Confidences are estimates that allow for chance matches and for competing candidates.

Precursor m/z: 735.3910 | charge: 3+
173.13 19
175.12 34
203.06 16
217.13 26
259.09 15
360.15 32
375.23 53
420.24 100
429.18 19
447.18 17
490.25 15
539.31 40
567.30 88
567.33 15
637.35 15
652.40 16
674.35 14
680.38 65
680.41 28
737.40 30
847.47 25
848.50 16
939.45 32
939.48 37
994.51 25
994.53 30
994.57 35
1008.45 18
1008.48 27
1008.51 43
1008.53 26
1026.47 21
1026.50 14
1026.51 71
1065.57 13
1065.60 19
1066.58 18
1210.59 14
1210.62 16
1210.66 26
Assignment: (itraq8)-DFIGSDSLAFLPFDSLR
Estimated probability: 99%
Error: +2.0 ppm | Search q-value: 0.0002 | Observed mass: 2203.151 Da
Fragment matches:
173.13 19 ?
175.12 34 y1+
203.06 16 ?
217.13 26 ?
259.09 15 ?
360.15 32 int(PFD)
375.23 53 y3+
420.24 100 b1+
429.18 19 ?
447.18 17 ?
490.25 15 y4+
539.31 40 a2+
567.30 88 b2+
567.33 15 ?
637.35 15 ?
652.40 16 a3+
674.35 14 ?
680.38 65 ?
680.41 28 ?
737.40 30 b4+
847.47 25 y7+
848.50 16 ?
939.45 32 ?
939.48 37 b6+
994.51 25 ?
994.53 30 y8+
994.57 35 ?
1008.45 18 ?
1008.48 27 ?
1008.51 43 b7-H2O+
1008.53 26 ?
1026.47 21 ?
1026.50 14 b7+
1026.51 71 ?
1065.57 13 y9+
1065.60 19 ?
1066.58 18 ?
1210.59 14 ?
1210.62 16 b9+
1210.66 26 ?

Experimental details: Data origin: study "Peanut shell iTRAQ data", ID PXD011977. Species: Arachis hypogaea. Sample conditions: run type: fraction series; material: shell; extract: high-pH reversed-phase peptide fraction; itraq channels: mixed treatment conditions. enzyme=trypsin. Acquisition instrument: TripleTOF 5600.